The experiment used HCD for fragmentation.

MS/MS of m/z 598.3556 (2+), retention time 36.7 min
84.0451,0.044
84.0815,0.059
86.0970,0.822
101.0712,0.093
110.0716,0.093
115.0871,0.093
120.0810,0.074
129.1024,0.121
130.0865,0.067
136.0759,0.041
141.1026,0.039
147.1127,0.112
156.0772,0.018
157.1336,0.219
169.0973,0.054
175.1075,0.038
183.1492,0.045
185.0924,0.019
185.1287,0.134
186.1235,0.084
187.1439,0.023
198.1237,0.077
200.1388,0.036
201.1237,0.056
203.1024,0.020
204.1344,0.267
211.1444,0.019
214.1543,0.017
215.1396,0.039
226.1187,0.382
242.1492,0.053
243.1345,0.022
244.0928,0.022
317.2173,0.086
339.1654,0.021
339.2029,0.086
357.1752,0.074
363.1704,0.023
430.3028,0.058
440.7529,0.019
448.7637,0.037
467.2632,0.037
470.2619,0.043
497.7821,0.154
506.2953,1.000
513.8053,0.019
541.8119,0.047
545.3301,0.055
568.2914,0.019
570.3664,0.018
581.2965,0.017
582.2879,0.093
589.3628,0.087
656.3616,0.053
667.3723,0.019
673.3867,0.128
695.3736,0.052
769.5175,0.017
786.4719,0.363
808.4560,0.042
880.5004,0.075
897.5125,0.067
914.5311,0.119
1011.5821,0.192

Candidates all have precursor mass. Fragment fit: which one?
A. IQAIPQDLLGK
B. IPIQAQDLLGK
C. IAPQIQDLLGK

IAPQIQDLLGK, option C. Tally of matched b and y ions: 8 for A, 8 for B and 12 for C.

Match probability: 99%
Peak identities: y9^2+ (506.2953), immonium L/I (86.0970), internal-PQ (226.1187), y7 (786.4719), y2 (204.1344), a2 (157.1336), y9 (1011.5821), y9-NH3^2+ (497.7821), b2 (185.1287), y6 (673.3867), y1-H2O (129.1024), y8 (914.5311), y1 (147.1127), internal-PQIQD (582.2879), immonium Q (101.0712), internal-PQI (339.2029), y3 (317.2173), y2-H2O (186.1235), internal-PQ-CO (198.1237), internal-IQD (357.1752), y1-NH3 (130.0865), y8-NH3 (897.5125), immonium K-NH3 (84.0815), y4 (430.3028), y5 (545.3301), internal-AP (169.0973), internal-QI (242.1492), y6-NH3 (656.3616), internal-PQIQDL (695.3736), y10^2+ (541.8119), immonium Q-NH3 (84.0451), internal-IQDL (470.2619), internal-AP-CO (141.1026), internal-PQIQ (467.2632), y8-H2O^2+ (448.7637), internal-QD (244.0928), internal-QI-CO (214.1543)